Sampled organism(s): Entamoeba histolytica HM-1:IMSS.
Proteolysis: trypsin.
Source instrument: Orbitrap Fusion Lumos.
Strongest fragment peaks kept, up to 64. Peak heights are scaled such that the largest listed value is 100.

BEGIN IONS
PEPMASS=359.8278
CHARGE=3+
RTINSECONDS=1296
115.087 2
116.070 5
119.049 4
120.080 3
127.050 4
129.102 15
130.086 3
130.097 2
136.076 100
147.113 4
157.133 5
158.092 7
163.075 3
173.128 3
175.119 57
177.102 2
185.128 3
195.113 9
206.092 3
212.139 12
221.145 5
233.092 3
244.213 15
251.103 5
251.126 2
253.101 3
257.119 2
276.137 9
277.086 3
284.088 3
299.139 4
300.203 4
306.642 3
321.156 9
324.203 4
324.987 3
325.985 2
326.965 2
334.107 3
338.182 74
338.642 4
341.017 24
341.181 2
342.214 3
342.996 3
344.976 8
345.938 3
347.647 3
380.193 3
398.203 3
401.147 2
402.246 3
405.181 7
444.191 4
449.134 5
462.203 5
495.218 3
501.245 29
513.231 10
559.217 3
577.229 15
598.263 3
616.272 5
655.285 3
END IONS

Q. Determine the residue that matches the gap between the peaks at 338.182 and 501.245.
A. A difference of 163.063 is observed; it matches tyrosine (Y), residue mass 163.063.

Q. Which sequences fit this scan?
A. KM[Oxidation]EGDYYR
Certainty: 99%
Also possible: n/a

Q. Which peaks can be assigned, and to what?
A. immonium Y at 136.076, y1-NH3 at 158.092, y1 at 175.119, b2-CH4SO at 212.139, y3²⁺ at 251.126, b2 at 276.137, int M[Oxidation]E at 277.086, y2-NH3 at 321.156, int M[Oxidation]EG at 334.107, y2 at 338.182, b3-CH4SO at 341.181, b4-CH4SO at 398.203, b3 at 405.181, b4-H2O at 444.191, int M[Oxidation]EGD at 449.134, b4 at 462.203, y3 at 501.245, b5-CH4SO at 513.231, b5-H2O at 559.217, b5 at 577.229, y4-H2O at 598.263, y4 at 616.272, y5-H2O at 655.285

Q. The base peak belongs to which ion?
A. The signal at m/z 136.076 is annotated immonium Y: the immonium ion of tyrosine.

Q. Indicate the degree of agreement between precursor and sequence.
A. Expected m/z 359.8272; deviation +1.7 ppm.